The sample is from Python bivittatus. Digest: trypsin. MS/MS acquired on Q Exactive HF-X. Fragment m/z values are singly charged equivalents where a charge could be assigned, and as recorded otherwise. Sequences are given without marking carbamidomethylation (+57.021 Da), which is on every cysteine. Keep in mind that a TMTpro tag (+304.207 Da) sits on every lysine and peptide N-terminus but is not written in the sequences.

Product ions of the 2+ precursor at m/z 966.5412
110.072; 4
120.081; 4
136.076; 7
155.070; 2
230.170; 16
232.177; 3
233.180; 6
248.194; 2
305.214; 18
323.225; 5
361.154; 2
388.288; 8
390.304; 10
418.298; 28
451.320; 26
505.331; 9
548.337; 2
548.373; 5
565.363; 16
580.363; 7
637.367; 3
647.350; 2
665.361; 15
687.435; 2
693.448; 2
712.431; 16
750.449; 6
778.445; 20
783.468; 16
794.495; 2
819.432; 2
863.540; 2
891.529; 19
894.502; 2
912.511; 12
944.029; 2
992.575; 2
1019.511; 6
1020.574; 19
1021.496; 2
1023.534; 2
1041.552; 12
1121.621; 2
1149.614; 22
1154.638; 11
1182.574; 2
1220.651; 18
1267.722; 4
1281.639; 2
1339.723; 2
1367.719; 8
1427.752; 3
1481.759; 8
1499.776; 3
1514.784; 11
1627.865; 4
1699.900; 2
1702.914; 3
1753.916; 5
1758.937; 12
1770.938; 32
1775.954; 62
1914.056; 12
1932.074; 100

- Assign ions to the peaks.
  120.081	F immonium
305.214	whole tag
361.154	SCL internal
390.304	a1
418.298	b1
451.320	y1
505.331	b2
548.337	y2-NH3
565.363	y2
637.367	a3
647.350	b3-H2O
665.361	b3
712.431	y3
750.449	a4
778.445	b4
783.468	y4
863.540	a5
891.529	b5
894.502	y5-H2O
912.511	y5
992.575	a6
1020.574	b6
1023.534	y6-H2O
1041.552	y6
1121.621	a7
1149.614	b7
1154.638	y7
1220.651	b8
1267.722	y8
1339.723	a9
1367.719	b9
1427.752	y9
1481.759	b10
1514.784	y10
1932.074	precursor

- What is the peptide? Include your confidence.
  1) LSCLLEEAFNK (0.99)

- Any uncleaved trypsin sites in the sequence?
  None were missed.